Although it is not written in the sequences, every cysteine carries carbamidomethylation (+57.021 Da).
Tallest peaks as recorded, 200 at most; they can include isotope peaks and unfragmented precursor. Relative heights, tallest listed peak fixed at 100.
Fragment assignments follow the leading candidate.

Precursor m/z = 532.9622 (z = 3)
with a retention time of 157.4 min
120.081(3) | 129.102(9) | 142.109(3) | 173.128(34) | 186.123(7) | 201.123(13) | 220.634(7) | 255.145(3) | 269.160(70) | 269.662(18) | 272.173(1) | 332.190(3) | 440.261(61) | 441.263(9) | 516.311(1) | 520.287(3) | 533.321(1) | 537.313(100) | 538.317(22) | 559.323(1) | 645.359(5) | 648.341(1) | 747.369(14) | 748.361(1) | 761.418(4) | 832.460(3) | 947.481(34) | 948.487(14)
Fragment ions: 272.173 -> y2 +PR, 440.261 -> y4 +PA, 220.634 -> y4 2+, 537.313 -> y5 +P, 269.160 -> y5 2+, 201.123 -> b2 +SL, 761.418 -> b7, 832.460 -> b8 +A, 947.481 -> b9 +D, 255.145 -> y2-NH3, 520.287 -> y5-NH3, 173.128 -> a2, 186.123 -> internal-GK, 120.081 -> imm F, 269.662 -> y5 2+ iso1, 441.263 -> y4 iso1, 538.317 -> y5 iso1, 948.487 -> b9 iso1
Leading candidate: SLGKFDLADIPPAPR [secure, 99%]
Cleavages seen: 7 of 14
From protein: Chaperone protein DnaK (dnaK, Q88DU2)
Location: 453-467
Protein's organism: Pseudomonas putida
Observed mass: 1595.865 Da

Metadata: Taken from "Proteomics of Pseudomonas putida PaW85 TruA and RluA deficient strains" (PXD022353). The origin of the sample is Pseudomonas putida KT2440. The digest was prepared with trypsin. MS used: LTQ Orbitrap XL.